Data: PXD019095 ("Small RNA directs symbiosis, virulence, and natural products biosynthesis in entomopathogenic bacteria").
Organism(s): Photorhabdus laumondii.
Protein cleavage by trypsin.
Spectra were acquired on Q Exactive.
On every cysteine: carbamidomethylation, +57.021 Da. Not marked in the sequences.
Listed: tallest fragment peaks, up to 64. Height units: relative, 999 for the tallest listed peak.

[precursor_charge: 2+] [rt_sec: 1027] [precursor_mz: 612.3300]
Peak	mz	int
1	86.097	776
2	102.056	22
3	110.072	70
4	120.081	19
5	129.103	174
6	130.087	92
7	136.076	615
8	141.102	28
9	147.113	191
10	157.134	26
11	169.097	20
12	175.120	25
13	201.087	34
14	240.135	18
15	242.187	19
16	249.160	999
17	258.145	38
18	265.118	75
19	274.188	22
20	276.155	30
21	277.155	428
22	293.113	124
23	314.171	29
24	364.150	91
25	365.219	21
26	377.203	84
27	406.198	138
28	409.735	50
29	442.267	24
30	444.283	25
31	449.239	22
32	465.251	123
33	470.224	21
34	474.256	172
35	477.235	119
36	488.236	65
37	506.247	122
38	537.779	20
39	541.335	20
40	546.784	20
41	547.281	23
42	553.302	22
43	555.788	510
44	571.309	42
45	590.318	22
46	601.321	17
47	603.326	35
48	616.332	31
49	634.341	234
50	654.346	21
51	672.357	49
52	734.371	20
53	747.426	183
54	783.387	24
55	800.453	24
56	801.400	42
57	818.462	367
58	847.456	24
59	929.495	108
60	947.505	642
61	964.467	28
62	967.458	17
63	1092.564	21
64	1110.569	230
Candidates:
1. IYEAIKETEK (99%)
Mods: none; Chemical formula: C55H90N12O19; Monoisotopic mass: 1222.6445 Da; Share of listed intensity explained: 92%; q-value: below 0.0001; Protein: Aspartate--ammonia ligase (asnA, Q7NA83); Position in protein: 140-149
Peak labels:
imm. L/I	86.097
imm. E	102.056
y_1-H2O	129.103
y_1-NH3	130.087
imm. Y	136.076
y_1	147.113
internal EA	201.087
internal IK	242.187
a_2	249.160
y_2-H2O	258.145
internal YE-CO	265.118
y_2	276.155
b_2	277.155
internal YE	293.113
internal EAI	314.171
internal YEA	364.150
y_3	377.203
b_3	406.198
y_7^2+	409.735
internal EAIK	442.267
a_4	449.239
y_8-H2O^2+	465.251
y_8^2+	474.256
b_4	477.235
y_4-H2O	488.236
y_4	506.247
y_9-H2O^2+	546.784
y_9-H2O^2+ 13C	547.281
y_9^2+	555.788
b_5	590.318
prec-H2O^2+	603.326
y_5-H2O	616.332
y_5	634.341
y_6	747.426
y_7-H2O	800.453
y_7	818.462
b_7	847.456
y_8-H2O	929.495
y_8	947.505
y_9-H2O	1092.564
y_9	1110.569